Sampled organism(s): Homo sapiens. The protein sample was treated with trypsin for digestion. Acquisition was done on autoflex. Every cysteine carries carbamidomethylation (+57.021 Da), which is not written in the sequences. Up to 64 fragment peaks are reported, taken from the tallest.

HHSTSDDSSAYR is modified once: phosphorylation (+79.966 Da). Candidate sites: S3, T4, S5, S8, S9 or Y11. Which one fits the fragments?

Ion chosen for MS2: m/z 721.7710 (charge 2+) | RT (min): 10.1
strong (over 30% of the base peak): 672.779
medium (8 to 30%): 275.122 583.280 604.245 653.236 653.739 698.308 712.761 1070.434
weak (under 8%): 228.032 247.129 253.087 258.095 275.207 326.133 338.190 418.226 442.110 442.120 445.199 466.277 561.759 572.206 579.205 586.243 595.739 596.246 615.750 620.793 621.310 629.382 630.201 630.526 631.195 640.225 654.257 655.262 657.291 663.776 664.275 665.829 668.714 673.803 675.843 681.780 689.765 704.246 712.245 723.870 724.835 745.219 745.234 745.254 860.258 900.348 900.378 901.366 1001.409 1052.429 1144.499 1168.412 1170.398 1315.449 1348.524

The site turns out to be S3: HHS[+79.9663]TSDDSSAYR. Ion(s) b3 at 442.120 and y9 at 1001.409: match for S3, no match for T4. Compatible with b3 at 442.120, y8 at 900.378 and y9 at 1001.409: S3. Not compatible: S5. A fit to y5 at 583.280, y6 at 698.308 and y9 at 1001.409 is obtained with S3 and not with S8.

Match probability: 98%
Ion assignments: 583.28 y5, 698.31 y6, 900.38 y8, 1001.41 y9, 1168.41 y10, 653.24 y11(2+), 275.12 b2, 442.12 b3, 630.20 b5, 745.23 b6, 860.26 b7, 1070.43 y10-H3PO4, 604.25 y11-H3PO4(2+), 445.20 b4-H3PO4, 247.13 a2, 672.78 p-H3PO4(2+), 712.76 p-H2O(2+), 653.74 y11(2+) M+1